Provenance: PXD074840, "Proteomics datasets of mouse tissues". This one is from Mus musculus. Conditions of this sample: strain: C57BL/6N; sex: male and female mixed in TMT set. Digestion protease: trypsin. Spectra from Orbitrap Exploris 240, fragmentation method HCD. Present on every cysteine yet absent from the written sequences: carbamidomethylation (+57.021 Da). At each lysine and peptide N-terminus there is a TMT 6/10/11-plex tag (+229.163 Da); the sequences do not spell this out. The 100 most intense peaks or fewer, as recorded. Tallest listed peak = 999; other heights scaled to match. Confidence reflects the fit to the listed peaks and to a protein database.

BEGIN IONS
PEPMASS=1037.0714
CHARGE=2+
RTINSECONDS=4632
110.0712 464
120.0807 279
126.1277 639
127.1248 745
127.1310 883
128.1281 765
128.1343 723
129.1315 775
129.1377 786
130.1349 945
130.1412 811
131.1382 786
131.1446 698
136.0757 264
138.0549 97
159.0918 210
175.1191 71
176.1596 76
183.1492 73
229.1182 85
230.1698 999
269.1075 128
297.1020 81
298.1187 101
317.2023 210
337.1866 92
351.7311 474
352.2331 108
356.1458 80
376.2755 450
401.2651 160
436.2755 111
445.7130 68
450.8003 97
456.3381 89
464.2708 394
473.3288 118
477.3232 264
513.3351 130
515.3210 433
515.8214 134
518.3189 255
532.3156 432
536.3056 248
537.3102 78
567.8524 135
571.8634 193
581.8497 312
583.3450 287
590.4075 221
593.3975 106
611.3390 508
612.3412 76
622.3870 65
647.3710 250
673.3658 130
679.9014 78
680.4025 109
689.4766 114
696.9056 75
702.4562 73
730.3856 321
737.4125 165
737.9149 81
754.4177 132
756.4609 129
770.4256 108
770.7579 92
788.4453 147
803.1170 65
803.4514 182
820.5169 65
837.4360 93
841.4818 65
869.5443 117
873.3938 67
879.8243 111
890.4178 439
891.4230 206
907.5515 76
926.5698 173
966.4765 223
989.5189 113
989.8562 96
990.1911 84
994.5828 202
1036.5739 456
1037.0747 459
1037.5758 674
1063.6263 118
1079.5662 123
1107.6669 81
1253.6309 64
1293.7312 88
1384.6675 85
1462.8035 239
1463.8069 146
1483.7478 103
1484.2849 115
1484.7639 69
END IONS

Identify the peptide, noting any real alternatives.
SFFPEEISSMVLTK, probability 99%

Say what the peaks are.
immonium F (120.08), reporter ion (126.13), reporter ion (127.12), reporter ion (127.13), reporter ion (128.13), reporter ion (128.13), reporter ion (129.13), reporter ion (129.14), reporter ion (130.13), reporter ion (130.14), reporter ion (131.14), reporter ion (131.14), cleaved tag (230.17), b1 (317.20), int(PEE) (356.15), y1 (376.28), a2 (436.28), b2 (464.27), y2 (477.32), a3 (583.35), y3 (590.41), b3 (611.34), b3 isotope (612.34), y4 (689.48), y5 (820.52), b5 (837.44), y6 (907.55), b6 (966.48), y7 (994.58), p++ (1037.07), p++ isotope (1037.58), b7 (1079.57), y8 (1107.67), b9 (1253.63), b10 (1384.67), y11 (1462.80), y11 isotope (1463.81), b11 (1483.75), b11 isotope (1484.76)

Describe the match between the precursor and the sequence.
Error +0.6 ppm vs. calculated m/z 1037.0708.

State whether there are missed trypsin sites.
Missed cleavages: none.

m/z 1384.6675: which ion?
That peak, m/z 1384.6675, is b10: the first 10 residues (SFFPEEISSM), charge 1+.